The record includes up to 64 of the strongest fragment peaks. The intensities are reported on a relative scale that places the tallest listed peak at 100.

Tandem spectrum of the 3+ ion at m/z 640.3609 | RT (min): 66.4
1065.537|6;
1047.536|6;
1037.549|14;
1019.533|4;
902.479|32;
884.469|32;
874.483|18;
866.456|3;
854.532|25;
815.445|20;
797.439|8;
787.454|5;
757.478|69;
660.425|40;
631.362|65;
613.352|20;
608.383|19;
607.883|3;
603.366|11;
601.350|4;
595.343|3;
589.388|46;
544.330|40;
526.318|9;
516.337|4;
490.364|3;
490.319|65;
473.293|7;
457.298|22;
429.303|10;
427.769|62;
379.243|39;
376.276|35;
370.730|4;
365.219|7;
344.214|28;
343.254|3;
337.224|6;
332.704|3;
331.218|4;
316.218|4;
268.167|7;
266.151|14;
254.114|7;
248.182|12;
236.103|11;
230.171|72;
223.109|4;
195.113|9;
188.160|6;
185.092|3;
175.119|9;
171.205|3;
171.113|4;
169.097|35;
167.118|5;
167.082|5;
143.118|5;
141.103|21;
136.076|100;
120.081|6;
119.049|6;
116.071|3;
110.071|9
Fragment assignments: 376.276 (y1+); 490.319 (y2+); 589.388 (y3+); 660.425 (y4+); 757.478 (y5+); 379.243 (y5++); 854.532 (y6+); 427.769 (y6++); 344.214 (b1+); 457.298 (b2+); 544.330 (b3+); 631.362 (b4+); 815.445 (b6+); 902.479 (b7+); 1065.537 (b8+); 473.293 (y2-NH3+); 370.730 (y5-NH3++); 526.318 (b3-H2O+); 613.352 (b4-H2O+); 797.439 (b6-H2O+); 884.469 (b7-H2O+); 1047.536 (b8-H2O+); 316.218 (a1+); 429.303 (a2+); 516.337 (a3+); 603.366 (a4+); 787.454 (a6+); 874.483 (a7+); 1037.549 (a8+); 141.103 (int(PA-CO)); 143.118 (int(AV-CO)); 167.082 (int(SP-H2O)); 167.118 (int(PP-CO)); 169.097 (int(PA)); 171.113 (int(AV)); 185.092 (int(SP)); 195.113 (int(PP)); 266.151 (int(PPA)); 268.167 (int(PAV)); 365.219 (int(PPAV)); 136.076 (Imm-Y); 230.171 (whole tag)
Peptide call: [TMT6plex]-NLSSPSSYPPAVNK[TMT6plex]
ID confidence: 99%
Calculated mass: 1918.0566 Da | Precursor error: +2.2 ppm | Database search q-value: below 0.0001 | Source protein: Isoform 2 of NADH dehydrogenase [ubiquinone] flavoprotein 3, mitochondrial (NDUFV3, P56181-2) | Protein positions: 79-92 | Taxon: Homo sapiens | Residues the ladder does not order: P5-S6

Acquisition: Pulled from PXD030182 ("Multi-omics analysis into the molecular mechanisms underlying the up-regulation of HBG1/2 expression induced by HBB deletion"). The sample originates from Homo sapiens. The digesting enzyme was trypsin. The peptide ions were fragmented by HCD; the mass spectrometer was LTQ Orbitrap.